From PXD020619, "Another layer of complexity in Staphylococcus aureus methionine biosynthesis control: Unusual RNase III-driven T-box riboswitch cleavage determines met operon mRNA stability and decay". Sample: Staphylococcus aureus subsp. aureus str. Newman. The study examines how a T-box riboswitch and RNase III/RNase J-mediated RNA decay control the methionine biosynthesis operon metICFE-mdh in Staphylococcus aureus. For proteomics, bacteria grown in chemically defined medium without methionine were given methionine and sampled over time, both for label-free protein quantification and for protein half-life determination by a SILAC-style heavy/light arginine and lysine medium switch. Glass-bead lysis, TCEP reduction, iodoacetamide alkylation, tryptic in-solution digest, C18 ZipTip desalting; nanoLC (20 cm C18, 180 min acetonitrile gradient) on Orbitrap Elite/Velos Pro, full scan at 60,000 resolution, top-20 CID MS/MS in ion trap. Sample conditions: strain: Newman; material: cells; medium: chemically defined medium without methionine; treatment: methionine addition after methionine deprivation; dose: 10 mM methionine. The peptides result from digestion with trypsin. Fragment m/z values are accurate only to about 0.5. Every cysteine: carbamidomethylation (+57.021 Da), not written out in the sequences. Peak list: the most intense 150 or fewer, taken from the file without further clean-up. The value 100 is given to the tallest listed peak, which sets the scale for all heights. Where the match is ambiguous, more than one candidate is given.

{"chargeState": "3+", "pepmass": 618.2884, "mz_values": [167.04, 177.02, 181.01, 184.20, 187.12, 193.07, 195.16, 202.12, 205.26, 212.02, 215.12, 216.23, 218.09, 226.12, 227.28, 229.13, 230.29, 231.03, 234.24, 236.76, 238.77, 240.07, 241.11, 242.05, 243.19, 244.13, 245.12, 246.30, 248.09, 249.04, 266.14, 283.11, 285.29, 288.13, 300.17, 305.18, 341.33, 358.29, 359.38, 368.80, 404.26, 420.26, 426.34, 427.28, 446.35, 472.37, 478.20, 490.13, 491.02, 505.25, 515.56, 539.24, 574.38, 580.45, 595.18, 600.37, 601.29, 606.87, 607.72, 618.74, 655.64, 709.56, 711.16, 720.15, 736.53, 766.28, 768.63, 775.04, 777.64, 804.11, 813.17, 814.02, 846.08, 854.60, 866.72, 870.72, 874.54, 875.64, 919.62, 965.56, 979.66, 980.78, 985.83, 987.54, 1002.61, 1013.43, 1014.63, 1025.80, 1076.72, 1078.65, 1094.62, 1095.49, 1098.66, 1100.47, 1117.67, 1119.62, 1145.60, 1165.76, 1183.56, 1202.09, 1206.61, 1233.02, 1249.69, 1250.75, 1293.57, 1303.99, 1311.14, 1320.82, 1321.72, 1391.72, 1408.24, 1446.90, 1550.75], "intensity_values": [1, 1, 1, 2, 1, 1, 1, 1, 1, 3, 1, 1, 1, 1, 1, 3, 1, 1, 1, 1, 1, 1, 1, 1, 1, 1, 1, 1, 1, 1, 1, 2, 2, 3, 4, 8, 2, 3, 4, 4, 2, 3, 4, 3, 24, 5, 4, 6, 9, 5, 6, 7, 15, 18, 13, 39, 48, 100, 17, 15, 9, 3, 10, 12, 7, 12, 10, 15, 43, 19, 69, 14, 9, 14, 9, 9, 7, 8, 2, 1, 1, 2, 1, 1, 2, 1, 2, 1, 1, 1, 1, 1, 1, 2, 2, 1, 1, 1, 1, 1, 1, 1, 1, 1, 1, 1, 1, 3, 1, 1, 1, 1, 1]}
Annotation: b2-17 212.02, b2 229.13, b3-17 283.11, y3-17 288.13, b3 300.17, y3 305.18, y7^2+ 368.80, y4 420.26, y8^2+ 426.34, y9^2+ 490.13, y16-18^3+ 574.38, y16^3+ 580.45, y12^2+ 655.64, y13-18^2+ or y13-17^2+ 711.16, y13^2+ 720.15, y7 736.53, b14-17^2+ or b14-18^2+ 766.28, y14-18^2+ 768.63, b14^2+ 775.04, y14^2+ 777.64, y15-18^2+ 804.11, y15^2+ 813.17, b8 874.54
Assignment: NNADESKDKDTSKDASK (confidence 99%)
Elemental formula: C72H121N23O34
Error: -0.7 ppm
Backbone bonds with an ion: 10 of 16
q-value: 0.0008
Neutral mass: 1851.843 Da